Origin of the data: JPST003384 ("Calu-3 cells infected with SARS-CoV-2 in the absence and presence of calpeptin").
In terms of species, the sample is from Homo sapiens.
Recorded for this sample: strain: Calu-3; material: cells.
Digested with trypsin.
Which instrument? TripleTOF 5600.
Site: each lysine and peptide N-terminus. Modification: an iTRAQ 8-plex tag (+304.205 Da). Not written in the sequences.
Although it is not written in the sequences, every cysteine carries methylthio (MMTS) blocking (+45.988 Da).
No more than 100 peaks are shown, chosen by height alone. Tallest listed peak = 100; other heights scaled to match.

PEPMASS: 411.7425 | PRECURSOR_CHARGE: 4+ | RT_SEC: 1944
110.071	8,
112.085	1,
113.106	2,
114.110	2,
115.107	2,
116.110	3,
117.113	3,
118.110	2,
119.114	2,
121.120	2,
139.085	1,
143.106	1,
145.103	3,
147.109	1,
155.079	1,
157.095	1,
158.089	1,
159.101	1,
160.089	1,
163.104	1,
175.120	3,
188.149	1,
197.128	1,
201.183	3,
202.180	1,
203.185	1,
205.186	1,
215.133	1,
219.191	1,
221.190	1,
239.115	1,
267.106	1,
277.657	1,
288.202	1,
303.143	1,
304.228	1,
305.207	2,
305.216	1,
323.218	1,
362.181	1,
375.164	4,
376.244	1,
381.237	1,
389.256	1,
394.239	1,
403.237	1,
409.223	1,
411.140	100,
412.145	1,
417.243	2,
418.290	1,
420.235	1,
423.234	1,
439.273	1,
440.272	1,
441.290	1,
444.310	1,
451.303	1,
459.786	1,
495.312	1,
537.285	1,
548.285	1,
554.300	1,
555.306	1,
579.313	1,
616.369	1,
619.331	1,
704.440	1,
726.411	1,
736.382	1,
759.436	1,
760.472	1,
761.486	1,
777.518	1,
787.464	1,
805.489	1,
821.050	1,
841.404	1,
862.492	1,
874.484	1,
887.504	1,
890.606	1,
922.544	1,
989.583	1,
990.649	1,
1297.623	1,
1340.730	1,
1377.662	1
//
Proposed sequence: RTAATLATHELR
Conf.: 0.99
Other candidates: none
Modifications: only the fixed ones | Elemental formula: C63[13C]7H122N23[15N]O21 | Theoretical neutral mass: 1642.9422 Da | Precursor mass error: -0.8 ppm | Intensity explained: 21% | Cleavages seen: 8 of 11 | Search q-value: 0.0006 | Protein: Leucine-rich repeat-containing protein 47 (LRRC47, Q8N1G4) | Protein positions: 370-381 | Organism: Homo sapiens | Residues the ladder does not order: R1-A4
Peak annotations: 110.07: imm. H | 116.11: reporter ion | 175.12: y1 | 117.11: reporter ion | 121.12: reporter ion | 417.24: y3 | 114.11: reporter ion | 118.11: reporter ion | 115.11: reporter ion | 113.11: reporter ion | 119.11: reporter ion | 288.20: y2 | 554.30: y4 | 787.46: b5-H2O | 459.79: b6^2+ | 420.24: y7^2+ | 704.44: b4 | 394.24: b5-H2O^2+ | 277.66: y4^2+ | 537.29: y4-NH3 | 423.23: internal LATH | 616.37: b3-NH3 | 805.49: b5 | 495.31: b7^2+ | 726.41: b11-H2O^2+ | 555.31: y4 13C